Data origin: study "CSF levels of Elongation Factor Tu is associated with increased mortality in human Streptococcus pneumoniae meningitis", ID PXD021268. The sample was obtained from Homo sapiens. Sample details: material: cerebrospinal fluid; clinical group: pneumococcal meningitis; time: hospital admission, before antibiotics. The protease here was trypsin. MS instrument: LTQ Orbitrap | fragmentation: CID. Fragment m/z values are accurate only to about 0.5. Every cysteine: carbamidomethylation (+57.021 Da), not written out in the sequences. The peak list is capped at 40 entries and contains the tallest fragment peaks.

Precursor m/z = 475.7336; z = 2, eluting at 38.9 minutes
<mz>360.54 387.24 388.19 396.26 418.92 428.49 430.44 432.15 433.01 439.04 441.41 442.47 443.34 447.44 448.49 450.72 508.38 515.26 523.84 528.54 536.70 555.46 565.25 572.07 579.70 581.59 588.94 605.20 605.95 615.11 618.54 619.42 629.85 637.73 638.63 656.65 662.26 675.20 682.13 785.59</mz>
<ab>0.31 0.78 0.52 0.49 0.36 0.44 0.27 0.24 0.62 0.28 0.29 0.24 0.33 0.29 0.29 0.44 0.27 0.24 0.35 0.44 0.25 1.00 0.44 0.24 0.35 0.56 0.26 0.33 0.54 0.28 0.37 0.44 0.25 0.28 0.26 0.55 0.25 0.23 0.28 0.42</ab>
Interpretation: IAELQTEF (prob. 0.98)
Modifications: none; Precursor error: -24.2 ppm; Intensity explained: 16%; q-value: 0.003; Source protein: General transcription factor II-I repeat domain-containing protein 2A (GTF2IRD2, Q86UP8); Neutral mass: 949.453 Da; Specificity: one end was not made by the enzyme; Order not shown by the fragments: I1-Q5
Labelled peaks: 555.46: b5; 656.65: b6; 396.26: y3; 785.59: b7